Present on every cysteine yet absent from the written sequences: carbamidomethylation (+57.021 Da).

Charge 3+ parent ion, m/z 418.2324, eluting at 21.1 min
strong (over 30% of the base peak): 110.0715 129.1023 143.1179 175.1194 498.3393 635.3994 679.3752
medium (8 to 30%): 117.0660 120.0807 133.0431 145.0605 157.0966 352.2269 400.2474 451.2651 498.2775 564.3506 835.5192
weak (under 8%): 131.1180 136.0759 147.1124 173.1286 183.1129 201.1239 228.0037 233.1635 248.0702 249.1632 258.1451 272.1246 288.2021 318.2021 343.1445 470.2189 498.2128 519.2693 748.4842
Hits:
- SGICSLHPLLR [almost certain, 99%]
Error: -0.3 ppm
Intensity explained: 55%
Taxon: Homo sapiens
Neutral mass: 1251.675 Da
Ion assignments:
y1: 175.1194
y2: 288.2021
y4: 498.3393
y5: 635.3994
y5^2+: 318.2021
y6: 748.4842
y7: 835.5192
y8^2+: 498.2775
b2: 145.0605
b3: 258.1451
a2: 117.0660
internal SL-CO: 173.1286
internal SL-H2O: 183.1129
internal SL: 201.1239
internal CS: 248.0702
internal CSLH: 498.2128
imm H: 110.0715
imm C(cam): 133.0431

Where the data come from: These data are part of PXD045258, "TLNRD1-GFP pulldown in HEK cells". The sample under study is from Homo sapiens. Sample details: strain: HEK293T; material: cell lysate; genotype: transient expression of GFP-TLNRD1; treatment: GFP-TLNRD1 bait; medium: DMEM with 10% fetal bovine serum; extract: GFP-Trap pulldown. The protein sample was treated with trypsin for digestion. Fragmentation was carried out by HCD, with Orbitrap Fusion Lumos as the instrument.